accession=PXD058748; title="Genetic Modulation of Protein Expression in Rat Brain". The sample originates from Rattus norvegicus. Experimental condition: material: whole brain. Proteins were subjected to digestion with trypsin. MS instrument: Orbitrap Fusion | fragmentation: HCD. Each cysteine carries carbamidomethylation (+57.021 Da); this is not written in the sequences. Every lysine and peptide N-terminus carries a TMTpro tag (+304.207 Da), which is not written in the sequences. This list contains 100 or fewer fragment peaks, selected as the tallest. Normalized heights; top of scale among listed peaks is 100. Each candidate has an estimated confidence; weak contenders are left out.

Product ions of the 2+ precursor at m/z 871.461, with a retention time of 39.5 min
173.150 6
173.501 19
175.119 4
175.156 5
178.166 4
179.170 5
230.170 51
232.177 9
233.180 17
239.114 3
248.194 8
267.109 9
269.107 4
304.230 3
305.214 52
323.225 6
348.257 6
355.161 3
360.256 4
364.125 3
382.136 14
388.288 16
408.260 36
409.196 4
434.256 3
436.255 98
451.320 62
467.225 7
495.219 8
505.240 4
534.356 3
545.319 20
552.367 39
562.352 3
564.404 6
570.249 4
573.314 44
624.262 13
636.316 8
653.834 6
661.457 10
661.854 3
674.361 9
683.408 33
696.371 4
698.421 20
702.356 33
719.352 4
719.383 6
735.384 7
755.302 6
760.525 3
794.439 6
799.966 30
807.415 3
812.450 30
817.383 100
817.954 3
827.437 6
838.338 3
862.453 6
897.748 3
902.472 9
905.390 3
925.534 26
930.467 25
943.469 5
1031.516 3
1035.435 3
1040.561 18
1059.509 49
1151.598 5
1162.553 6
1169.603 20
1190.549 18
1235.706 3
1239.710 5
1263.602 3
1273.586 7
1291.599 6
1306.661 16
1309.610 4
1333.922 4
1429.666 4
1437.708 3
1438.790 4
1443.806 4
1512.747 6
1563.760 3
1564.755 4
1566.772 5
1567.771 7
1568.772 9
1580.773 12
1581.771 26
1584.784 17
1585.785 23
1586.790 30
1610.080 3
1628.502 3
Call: MHEDIEMTK
Probability: 99%
Mods: only the fixed ones
Molecular formula: C62[13C]14H126N14[15N]4O23S2
Calculated monoisotopic mass: 1740.9036 Da
Intensity explained: 62%
Bond coverage: 8 of 8
Neutral mass: 1740.907 Da
Peaks accounted for: 451.32 [y1] | 552.37 [y2] | 683.41 [y3] | 812.45 [y4] | 925.53 [y5] | 1040.56 [y6] | 1169.60 [y7] | 1306.66 [y8] | 653.83 [y8 2+] | 436.26 [b1] | 573.31 [b2] | 702.36 [b3] | 817.38 [b4] | 409.20 [b4 2+] | 930.47 [b5] | 1059.51 [b6] | 1190.55 [b7] | 1291.60 [b8] | 534.36 [y2-H2O] | 794.44 [y4-H2O] | 1151.60 [y7-H2O] | 1273.59 [b8-H2O] | 408.26 [a1] | 545.32 [a2] | 674.36 [a3] | 902.47 [a5] | 1031.52 [a6] | 1162.55 [a7] | 1263.60 [a8] | 862.45 [precursor-H2O 2+] | 239.11 [internal-HE-CO] | 267.11 [internal-HE] | 364.13 [internal-HED-H2O] | 382.14 [internal-HED] | 495.22 [internal-HEDI] | 305.21 [whole tag]